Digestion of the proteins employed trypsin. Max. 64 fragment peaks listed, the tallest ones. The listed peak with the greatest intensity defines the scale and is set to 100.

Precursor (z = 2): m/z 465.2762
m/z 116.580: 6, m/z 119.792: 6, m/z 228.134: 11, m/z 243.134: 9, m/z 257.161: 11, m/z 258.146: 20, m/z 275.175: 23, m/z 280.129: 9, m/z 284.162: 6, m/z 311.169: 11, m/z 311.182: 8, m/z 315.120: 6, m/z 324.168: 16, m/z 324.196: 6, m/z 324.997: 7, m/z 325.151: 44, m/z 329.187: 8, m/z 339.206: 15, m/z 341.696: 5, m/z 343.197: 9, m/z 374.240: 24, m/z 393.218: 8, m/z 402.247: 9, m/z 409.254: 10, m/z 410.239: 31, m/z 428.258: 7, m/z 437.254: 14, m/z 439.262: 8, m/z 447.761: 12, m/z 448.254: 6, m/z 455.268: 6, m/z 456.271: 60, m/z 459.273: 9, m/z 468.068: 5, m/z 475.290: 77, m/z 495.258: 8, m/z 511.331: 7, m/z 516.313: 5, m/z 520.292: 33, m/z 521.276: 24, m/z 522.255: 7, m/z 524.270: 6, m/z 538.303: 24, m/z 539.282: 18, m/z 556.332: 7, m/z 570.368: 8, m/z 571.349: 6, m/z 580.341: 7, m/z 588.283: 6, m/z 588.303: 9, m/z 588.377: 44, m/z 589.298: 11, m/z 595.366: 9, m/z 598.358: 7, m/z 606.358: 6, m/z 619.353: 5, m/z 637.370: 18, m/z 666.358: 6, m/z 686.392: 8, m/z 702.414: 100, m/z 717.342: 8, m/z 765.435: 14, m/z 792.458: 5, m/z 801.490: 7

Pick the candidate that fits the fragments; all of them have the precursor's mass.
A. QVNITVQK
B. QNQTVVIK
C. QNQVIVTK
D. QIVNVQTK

A.

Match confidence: very strong
Interpreted peaks:
- 228.134: b2
- 257.161: y2-H2O
- 258.146: y2-NH3
- 275.175: y2
- 324.168: b3-H2O
- 325.151: b3-NH3
- 329.187: internal-NIT
- 343.197: y6-NH3++
- 374.240: y3
- 437.254: b4-H2O
- 455.268: b4
- 456.271: precursor-H2O++
- 475.290: y4
- 538.303: b5-H2O
- 539.282: b5-NH3
- 570.368: y5-H2O
- 571.349: y5-NH3
- 588.377: y5
- 637.370: b6-H2O
- 702.414: y6
- 765.435: b7-H2O
- 801.490: y7